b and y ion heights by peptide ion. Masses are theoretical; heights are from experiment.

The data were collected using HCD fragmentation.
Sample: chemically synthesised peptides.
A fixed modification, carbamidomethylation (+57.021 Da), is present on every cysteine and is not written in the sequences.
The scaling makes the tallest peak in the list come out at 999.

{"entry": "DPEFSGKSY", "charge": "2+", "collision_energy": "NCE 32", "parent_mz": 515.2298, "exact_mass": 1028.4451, "ions": [[848.3785,60,"b8"],[817.3727,390,"y7"],[688.3301,769,"y6"],[633.2515,30,"b6"],[576.2300,60,"b5"],[541.2617,819,"y5"],[489.1980,140,"b4"],[457.7163,470,"y8²⁺"],[454.2296,410,"y4"],[397.2082,200,"y3"],[344.6687,20,"y6²⁺"],[342.1296,999,"b3"],[271.1345,20,"y5²⁺"],[269.1132,350,"y2"],[213.0870,849,"b2"],[182.0812,490,"y1"]]}

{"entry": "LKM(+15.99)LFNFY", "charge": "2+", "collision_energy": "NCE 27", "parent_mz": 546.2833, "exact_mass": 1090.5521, "ions": [[978.4753,107,"y7"],[910.4855,505,"b7"],[850.3804,54,"y6"],[763.4171,698,"b6"],[649.3742,290,"b5"],[590.2609,75,"y4"],[502.3058,204,"b4"],[455.7464,226,"b7²⁺"],[443.1925,107,"y3"],[389.2217,118,"b3"],[382.2122,107,"b6²⁺"],[329.1496,666,"y2"],[242.1863,183,"b2"],[182.0812,999,"y1"]]}

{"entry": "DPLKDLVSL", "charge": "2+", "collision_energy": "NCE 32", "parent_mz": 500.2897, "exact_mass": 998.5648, "ions": [[868.4775,80,"b8"],[787.4924,40,"y7"],[781.4454,290,"b7"],[682.3770,450,"b6"],[674.4083,70,"y6"],[569.2930,150,"b5"],[454.2660,160,"b4"],[442.7762,20,"y8²⁺"],[434.7424,20,"b8²⁺"],[341.6921,20,"b6²⁺"],[326.1711,150,"b3"],[219.1339,999,"y2"],[213.0870,120,"b2"],[132.1019,519,"y1"]]}

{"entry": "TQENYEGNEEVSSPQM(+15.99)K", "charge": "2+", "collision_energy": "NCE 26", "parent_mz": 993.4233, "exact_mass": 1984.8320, "ions": [[1756.7330,50,"y15"],[1627.6904,70,"y14"],[1513.6475,100,"y13"],[1467.5870,40,"b13"],[1380.5551,40,"b12"],[1350.5842,350,"y12"],[1293.5229,130,"b11"],[1221.5416,589,"y11"],[1194.4546,70,"b10"],[1164.5201,120,"y10"],[1065.4120,80,"b9"],[1050.4772,170,"y9"],[942.8995,20,"y16²⁺"],[936.3694,60,"b8"],[921.4346,220,"y8"],[878.8702,140,"y15²⁺"],[822.3264,20,"b7"],[814.3489,30,"y14²⁺"],[792.3920,300,"y7"],[765.3050,180,"b6"],[757.3274,30,"y13²⁺"],[693.3236,909,"y6"],[636.2624,270,"b5"],[606.2916,420,"y5"],[519.2595,999,"y4"],[473.1991,170,"b4"],[422.2068,30,"y3"],[359.1561,240,"b3"],[294.1482,110,"y2"],[230.1135,400,"b2"],[147.1128,50,"y1"]]}

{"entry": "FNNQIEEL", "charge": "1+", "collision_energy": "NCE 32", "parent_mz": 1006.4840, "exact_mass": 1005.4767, "ions": [[875.3893,30,"b7"],[746.3468,40,"b6"],[617.3042,250,"b5"],[504.2201,999,"b4"],[390.1871,20,"y3"],[376.1616,529,"b3"],[262.1186,759,"b2"],[132.1019,50,"y1"]]}

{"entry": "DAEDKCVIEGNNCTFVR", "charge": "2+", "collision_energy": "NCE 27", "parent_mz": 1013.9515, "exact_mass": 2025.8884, "ions": [[1468.6671,270,"y12"],[1308.6365,310,"y11"],[1209.5681,789,"y10"],[1096.4840,999,"y9"],[1060.4615,220,"b9"],[967.4414,899,"y8"],[956.4380,390,"y16²⁺"],[931.4189,350,"b8"],[920.9194,180,"y15²⁺"],[910.4200,110,"y7"],[856.3982,380,"y14²⁺"],[818.3349,500,"b7"],[798.8847,450,"y13²⁺"],[796.3770,140,"y6"],[719.2665,529,"b6"],[682.3341,90,"y5"],[559.2358,160,"b5"],[522.3035,110,"y4"],[431.1409,220,"b4"],[421.2558,110,"y3"],[316.1139,150,"b3"],[274.1874,80,"y2"],[187.0713,90,"b2"],[175.1190,240,"y1"]]}

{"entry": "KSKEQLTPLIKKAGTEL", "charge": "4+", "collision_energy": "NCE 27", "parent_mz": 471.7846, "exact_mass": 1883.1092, "ions": [[859.5247,67,"y8"],[815.4622,200,"b7"],[770.9509,67,"y14²⁺"],[746.4407,333,"y7"],[642.4003,133,"y12²⁺"],[618.3457,200,"y6"],[586.0120,932,"y16³⁺"],[585.8583,200,"y11²⁺"],[585.0121,266,"b16³⁺"],[535.3344,333,"y10²⁺"],[513.3031,466,"b9²⁺"],[471.2888,133,"y13³⁺"],[456.7611,266,"b8²⁺"],[408.2347,333,"b7²⁺"],[373.7240,133,"y7²⁺"],[216.1343,133,"b2"],[132.1019,999,"y1"]]}

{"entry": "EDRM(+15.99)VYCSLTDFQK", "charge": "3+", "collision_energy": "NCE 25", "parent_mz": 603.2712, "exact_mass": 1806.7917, "ions": [[1170.4918,40,"b9"],[1161.5245,80,"y9"],[1057.4077,190,"b8"],[998.4612,599,"y8"],[970.3757,80,"b7"],[838.4305,879,"y7"],[810.3451,390,"b6"],[782.3683,60,"y12²⁺"],[751.3985,410,"y6"],[693.7869,20,"b11²⁺"],[647.2817,500,"b5"],[638.3144,999,"y5"],[636.2734,50,"b10²⁺"],[581.2659,40,"y9²⁺"],[548.2133,50,"b4"],[537.2667,200,"y4"],[529.2075,70,"b8²⁺"],[499.7342,140,"y8²⁺"],[485.6915,140,"b7²⁺"],[422.2398,150,"y3"],[405.6762,160,"b6²⁺"],[376.2029,50,"y6²⁺"],[324.1445,90,"b5²⁺"],[319.6609,50,"y5²⁺"],[275.1714,60,"y2"],[147.1128,60,"y1"]]}

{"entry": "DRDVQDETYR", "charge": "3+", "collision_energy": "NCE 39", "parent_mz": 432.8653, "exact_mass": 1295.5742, "ions": [[729.3162,100,"b6"],[683.2995,230,"y5"],[614.2892,100,"b5"],[568.2725,200,"y4"],[486.2307,330,"b4"],[439.2299,370,"y3"],[387.1623,999,"b3"],[365.1617,10,"b6²⁺"],[338.1823,290,"y2"],[272.1353,190,"b2"],[175.1190,370,"y1"]]}